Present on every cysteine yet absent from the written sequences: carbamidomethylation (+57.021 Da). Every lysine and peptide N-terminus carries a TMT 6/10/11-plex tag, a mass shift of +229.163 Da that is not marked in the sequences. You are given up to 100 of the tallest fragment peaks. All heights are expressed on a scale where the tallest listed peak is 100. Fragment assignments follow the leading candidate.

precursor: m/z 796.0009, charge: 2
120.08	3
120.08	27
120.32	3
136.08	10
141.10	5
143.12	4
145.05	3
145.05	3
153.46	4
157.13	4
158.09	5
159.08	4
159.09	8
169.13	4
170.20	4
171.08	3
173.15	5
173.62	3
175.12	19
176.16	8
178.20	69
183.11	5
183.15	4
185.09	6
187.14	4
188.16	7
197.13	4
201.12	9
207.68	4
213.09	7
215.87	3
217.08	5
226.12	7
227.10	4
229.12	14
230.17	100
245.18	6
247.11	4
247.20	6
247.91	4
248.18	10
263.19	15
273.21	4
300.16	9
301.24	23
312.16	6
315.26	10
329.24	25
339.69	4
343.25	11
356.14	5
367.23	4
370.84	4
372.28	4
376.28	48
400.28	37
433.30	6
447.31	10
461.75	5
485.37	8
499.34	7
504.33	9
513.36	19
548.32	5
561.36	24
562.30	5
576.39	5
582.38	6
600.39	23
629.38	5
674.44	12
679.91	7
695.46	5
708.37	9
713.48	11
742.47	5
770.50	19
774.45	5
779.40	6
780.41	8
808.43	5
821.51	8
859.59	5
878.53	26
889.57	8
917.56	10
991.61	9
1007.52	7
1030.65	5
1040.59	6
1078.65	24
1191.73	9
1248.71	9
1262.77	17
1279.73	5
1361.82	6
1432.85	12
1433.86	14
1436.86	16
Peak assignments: 376.28 is y1 +K, 447.31 is y2 +A, 504.33 is y3 +G, 561.36 is y4 +G, 674.44 is y5 +L, 821.51 is y6 +F, 878.53 is y7 +G, 991.61 is y8 +L, 1078.65 is y9 +S, 1191.73 is y10 +I, 1262.77 is y11 +A, 329.24 is b1 +V, 400.28 is b2 +A, 513.36 is b3 +I, 600.39 is b4 +S, 713.48 is b5 +L, 770.50 is b6 +G, 917.56 is b7 +F, 1030.65 is b8 +L, 582.38 is b4-H2O, 695.46 is b5-H2O, 301.24 is a1, 372.28 is a2, 485.37 is a3, 889.57 is a7, 183.11 is int. IS-H2O, 201.12 is int. IS, 120.08 is immonium F, 230.17 is whole tag
Suggested sequence: VAISLGFLGGAK (confidence 99%)
Modified residues: only the fixed ones
Precursor error: -2.4 ppm
Share of listed intensity explained: 52%
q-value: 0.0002
Taxon: Mus musculus
Neutral mass: 1589.987 Da

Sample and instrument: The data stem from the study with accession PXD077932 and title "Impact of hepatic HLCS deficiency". The sample was taken from Mus musculus. The sample: run type: fraction series; material: liver; genotype: Hlcs floxed; time: 24 h fasted; tmt mix: eGFP-injected control and iCre-injected Hlcs liver knockout; fraction: 24. The peptides result from digestion with trypsin. Data were collected with HCD fragmentation on Orbitrap Fusion Lumos.